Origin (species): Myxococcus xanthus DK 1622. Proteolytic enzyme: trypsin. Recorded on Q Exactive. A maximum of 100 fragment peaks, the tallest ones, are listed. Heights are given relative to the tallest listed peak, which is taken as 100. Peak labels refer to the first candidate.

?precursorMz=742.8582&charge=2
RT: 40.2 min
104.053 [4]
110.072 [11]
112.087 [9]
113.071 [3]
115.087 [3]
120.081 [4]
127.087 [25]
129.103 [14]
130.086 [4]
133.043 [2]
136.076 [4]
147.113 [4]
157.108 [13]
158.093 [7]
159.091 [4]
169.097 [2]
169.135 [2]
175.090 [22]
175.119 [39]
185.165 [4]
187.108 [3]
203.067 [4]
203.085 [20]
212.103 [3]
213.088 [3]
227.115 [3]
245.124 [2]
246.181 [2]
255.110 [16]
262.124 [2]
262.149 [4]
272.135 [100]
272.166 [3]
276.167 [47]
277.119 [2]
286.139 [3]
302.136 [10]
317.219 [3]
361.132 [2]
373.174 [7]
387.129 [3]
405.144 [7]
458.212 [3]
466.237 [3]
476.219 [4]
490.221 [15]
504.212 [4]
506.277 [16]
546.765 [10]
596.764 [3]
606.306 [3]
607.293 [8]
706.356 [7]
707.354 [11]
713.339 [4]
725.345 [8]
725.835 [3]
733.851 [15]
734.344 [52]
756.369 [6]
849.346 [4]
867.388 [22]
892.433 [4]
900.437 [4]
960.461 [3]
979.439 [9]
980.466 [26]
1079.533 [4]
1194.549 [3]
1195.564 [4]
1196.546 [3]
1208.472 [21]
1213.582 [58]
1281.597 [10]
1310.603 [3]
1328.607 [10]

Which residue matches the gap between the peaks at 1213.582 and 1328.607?
Here the gap is 115.025, a match for aspartate (D) with its residue mass of 115.027.

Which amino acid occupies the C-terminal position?
R = arginine.

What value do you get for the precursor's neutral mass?
1483.702 Da, calculated as (m/z − 1.00728) × 2.

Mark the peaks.
mz,ion
104.053,Imm-M
110.072,Imm-H
112.087,Imm-R-NH3
157.108,y1-H2O
158.093,y1-NH3
159.091,Imm-W
175.119,y1
213.088,internal DP
245.124,y2-NH3
255.110,b2-NH3
262.149,y2
272.135,b2
490.221,b8^2
506.277,y4
546.765,b9^2
607.293,y10^2
706.356,y6
733.851,prec-H2O^2
734.344,prec-NH3^2
892.433,y7
979.439,b8
1195.564,y10-H2O
1196.546,y10-NH3
1213.582,y10
1310.603,b11
1328.607,y11

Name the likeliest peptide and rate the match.
RDPSHWAELMSR
Match confidence: 0.99

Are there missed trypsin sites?
Cleavage was missed after R1, for a total of 1.

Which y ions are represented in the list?
y1, y2, y4, y6, y7, y10 and y11.

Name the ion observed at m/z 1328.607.
m/z 1328.607, ion y11, the last 11 residues (DPSHWAELMSR), charge 1+.